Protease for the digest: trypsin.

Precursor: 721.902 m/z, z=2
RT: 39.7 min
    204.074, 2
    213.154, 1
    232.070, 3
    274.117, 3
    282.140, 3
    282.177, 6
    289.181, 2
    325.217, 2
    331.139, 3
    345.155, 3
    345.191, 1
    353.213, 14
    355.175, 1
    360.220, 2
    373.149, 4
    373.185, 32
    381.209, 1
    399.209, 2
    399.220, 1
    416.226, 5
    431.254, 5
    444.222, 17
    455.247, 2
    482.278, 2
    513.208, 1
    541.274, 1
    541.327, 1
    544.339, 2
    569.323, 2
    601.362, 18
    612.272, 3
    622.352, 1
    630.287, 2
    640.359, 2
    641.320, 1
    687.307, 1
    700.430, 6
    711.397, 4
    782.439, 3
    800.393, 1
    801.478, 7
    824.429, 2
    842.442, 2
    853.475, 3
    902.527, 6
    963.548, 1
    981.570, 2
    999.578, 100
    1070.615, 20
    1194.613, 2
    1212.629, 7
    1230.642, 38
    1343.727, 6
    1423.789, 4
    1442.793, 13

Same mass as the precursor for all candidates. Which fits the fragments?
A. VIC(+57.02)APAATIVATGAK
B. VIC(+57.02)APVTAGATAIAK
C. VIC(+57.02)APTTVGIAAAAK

VIC(+57.02)APTTVGIAAAAK, candidate C. Tally of matched b and y ions: 8 for A, 9 for B and 16 for C.

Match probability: 99%
Annotated peaks: 274.117: int. IC(+57.02), 289.181: y3, 345.155: int. IC(+57.02)A, 345.191: a3, 355.175: b3-H2O, 360.220: y4, 373.185: b3, 399.220: int. PTTV, 431.254: y5, 444.222: b4, 541.274: b5, 544.339: y6, 569.323: int. PTTVGI, 601.362: y7, 700.430: y8, 801.478: y9, 824.429: b8-H2O, 842.442: b8, 902.527: y10, 981.570: y11-H2O, 999.578: y11, 1070.615: y12, 1212.629: y13-H2O, 1230.642: y13, 1343.727: y14, 1442.793: precursor